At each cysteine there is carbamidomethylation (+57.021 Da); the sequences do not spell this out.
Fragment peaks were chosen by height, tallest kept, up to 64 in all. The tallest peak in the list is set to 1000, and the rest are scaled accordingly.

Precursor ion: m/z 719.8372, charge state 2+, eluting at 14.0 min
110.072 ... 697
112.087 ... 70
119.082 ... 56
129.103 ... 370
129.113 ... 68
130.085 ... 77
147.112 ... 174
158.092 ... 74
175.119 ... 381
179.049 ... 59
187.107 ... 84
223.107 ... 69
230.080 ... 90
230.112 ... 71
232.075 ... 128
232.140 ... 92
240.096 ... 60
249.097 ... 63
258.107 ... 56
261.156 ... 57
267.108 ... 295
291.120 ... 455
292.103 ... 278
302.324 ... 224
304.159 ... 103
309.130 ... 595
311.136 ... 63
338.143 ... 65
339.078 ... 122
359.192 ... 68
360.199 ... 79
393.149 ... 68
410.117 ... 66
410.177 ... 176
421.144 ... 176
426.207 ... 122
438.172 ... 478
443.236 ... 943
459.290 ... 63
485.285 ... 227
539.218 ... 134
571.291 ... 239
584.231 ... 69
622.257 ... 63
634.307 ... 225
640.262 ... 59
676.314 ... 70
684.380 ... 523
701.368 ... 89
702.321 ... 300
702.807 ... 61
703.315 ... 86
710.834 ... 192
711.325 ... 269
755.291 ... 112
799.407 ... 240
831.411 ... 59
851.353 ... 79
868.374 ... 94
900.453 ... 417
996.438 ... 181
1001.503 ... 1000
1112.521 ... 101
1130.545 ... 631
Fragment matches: y_1 +R at 175.12; y_2 +G at 232.14; y_4 +PN at 443.24; y_5 +Q at 571.29; y_6 +L at 684.38; y_7 +D at 799.41; y_8 +T at 900.45; y_9 +T at 1001.50; y_10 +E at 1130.55; y_11++ +H at 634.31; b_3 +GNH at 309.13; b_4 +E at 438.17; b_5 +T at 539.22; b_6 +T at 640.26; b_7 +D at 755.29; b_8 +L at 868.37; b_9 +Q at 996.44; y_1-NH3 at 158.09; y_4-NH3 at 426.21; y_10-H2O at 1112.52; b_3-H2O at 291.12; b_3-NH3 at 292.10; b_4-NH3 at 421.14; b_6-H2O at 622.26; b_8-NH3 at 851.35; a_4 at 410.18; parent-H2O++ at 710.83; parent-NH3++ at 711.33; internal HE-H2O at 249.10; internal HE at 267.11; Imm-H at 110.07; Imm-R-NH3 at 112.09; Imm-R at 129.11
Interpretation: GNHETTDLQPNGR
Confidence in the match: 99%
Calculated mass: 1437.6597 Da; Precursor error: +0.1 ppm; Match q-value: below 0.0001; Organism: Giardia duodenalis; Measured neutral mass: 1437.660 Da

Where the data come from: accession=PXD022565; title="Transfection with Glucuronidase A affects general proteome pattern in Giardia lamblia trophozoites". Sample organism: Giardia duodenalis assemblage B. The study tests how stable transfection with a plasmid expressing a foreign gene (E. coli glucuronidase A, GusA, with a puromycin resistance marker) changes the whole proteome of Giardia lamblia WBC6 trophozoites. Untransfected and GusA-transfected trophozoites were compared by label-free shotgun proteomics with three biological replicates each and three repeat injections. The sample: strain: WBC6; material: trophozoites; genotype: wild type (untransfected); medium: modified TYI-S-33. Protease used: trypsin. Spectra were recorded on Q Exactive HF using HCD fragmentation.